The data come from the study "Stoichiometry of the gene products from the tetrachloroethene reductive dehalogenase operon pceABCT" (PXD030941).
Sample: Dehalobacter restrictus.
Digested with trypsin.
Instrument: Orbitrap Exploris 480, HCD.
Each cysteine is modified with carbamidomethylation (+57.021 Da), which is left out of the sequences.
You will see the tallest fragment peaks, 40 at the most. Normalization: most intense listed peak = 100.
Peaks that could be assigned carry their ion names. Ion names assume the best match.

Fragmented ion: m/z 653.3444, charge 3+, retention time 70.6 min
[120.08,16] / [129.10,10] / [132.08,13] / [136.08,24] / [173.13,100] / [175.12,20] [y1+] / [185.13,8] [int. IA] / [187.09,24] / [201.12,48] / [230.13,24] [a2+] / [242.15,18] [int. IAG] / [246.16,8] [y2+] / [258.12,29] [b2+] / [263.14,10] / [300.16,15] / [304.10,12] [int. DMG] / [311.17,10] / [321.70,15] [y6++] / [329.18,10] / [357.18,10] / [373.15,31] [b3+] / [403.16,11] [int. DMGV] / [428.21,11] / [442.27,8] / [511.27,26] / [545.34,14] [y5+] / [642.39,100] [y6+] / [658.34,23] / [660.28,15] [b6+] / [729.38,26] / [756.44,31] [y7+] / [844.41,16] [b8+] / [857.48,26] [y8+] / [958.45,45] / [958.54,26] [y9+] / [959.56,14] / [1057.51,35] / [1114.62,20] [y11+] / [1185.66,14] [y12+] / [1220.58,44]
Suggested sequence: AWDMGVIAGVTTNPSLVAR [high]
Calculated mass: 1957.0091 Da | Precursor mass error: +1.1 ppm | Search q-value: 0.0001 | Protein's organism: Dehalobacter restrictus | Observed mass: 1957.011 Da | Order not fixed by the main ion series: A1-W2, M4-V6, G9-V10, S15-V17
Further peaks fit a co-eluting peptide: SLAGLADIYVNDAFGAAHR/3 at m/z 654.33, with 201.12 b2+, 329.18 b4+, 442.27 b5+, 511.27 y5+, 658.34 y6+, 729.38 y7+, 958.45 y9+, 1057.51 y10+, 1220.58 y11+